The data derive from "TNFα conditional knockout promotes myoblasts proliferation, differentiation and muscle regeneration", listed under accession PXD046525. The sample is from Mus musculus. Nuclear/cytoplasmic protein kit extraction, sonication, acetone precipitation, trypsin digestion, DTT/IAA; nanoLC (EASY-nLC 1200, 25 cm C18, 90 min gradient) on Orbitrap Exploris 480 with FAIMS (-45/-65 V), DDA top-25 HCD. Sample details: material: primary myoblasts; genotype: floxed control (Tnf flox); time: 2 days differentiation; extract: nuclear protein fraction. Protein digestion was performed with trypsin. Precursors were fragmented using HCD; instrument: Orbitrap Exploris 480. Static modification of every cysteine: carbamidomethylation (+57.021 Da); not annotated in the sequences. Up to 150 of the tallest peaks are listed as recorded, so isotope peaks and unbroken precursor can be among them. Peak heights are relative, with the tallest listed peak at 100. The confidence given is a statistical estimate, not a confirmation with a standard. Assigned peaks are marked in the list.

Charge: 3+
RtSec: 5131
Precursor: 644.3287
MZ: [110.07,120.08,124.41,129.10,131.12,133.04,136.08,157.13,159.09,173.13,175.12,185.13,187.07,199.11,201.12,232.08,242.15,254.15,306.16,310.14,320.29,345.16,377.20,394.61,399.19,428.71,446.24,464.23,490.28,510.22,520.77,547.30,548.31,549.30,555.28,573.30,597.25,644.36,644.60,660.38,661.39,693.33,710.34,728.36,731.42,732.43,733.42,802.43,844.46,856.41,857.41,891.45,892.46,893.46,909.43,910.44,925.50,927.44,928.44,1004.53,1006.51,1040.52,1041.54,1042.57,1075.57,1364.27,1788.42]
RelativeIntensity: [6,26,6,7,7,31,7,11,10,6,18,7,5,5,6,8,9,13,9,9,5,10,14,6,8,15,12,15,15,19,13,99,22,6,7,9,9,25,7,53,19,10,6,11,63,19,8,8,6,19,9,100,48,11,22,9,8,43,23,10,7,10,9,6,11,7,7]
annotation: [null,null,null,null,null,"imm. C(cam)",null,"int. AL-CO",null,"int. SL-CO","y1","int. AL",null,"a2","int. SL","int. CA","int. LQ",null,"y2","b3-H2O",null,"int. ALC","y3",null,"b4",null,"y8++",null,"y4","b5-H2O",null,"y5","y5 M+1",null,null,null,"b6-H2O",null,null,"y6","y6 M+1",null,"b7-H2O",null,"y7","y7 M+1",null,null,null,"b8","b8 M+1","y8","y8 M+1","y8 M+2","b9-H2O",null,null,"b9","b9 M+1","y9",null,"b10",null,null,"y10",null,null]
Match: EPTAESLQALCALGLAMR
Confidence: 0.99
Modified residues: only the fixed ones
Precursor error: -0.5 ppm
Share of listed intensity explained: 73%
Source protein: Superkiller complex protein 3 (Skic3, F8VPK0)
Position in protein: 1119-1136